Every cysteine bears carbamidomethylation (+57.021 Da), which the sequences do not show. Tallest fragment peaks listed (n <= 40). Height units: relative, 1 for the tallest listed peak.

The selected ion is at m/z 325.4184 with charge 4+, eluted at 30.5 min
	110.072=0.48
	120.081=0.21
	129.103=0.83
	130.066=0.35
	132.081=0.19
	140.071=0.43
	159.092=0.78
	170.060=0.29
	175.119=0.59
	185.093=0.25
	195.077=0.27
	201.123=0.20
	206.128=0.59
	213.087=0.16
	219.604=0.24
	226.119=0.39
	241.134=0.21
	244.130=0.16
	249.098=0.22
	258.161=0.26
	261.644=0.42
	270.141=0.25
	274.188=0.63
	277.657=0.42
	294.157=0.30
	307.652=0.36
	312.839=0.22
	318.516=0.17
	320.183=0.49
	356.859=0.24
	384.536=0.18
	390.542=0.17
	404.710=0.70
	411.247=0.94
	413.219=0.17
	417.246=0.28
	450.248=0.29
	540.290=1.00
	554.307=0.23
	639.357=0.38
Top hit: ETDKWVEHVR [99%]
Monoisotopic mass: 1297.6415 Da
Mass error: +2.3 ppm
Share of listed intensity explained: 54%
Backbone bonds with an ion: 9 of 9
Observed mass: 1297.644 Da
Assigned peaks:
110.072,H immonium
159.092,W immonium
175.119,y1
206.128,y3^2
213.087,b2-18
244.130,internal DK
261.644,y4-18^2
274.188,y2
318.516,y7^3
320.183,y5^2
356.859,y8^3
390.542,y9^3
404.710,y6-17^2
411.247,y3
413.219,y6^2
540.290,y4
639.357,y5

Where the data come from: Taxon: Homo sapiens. Proteins were subjected to digestion with trypsin. The technique used to fragment the peptides was HCD.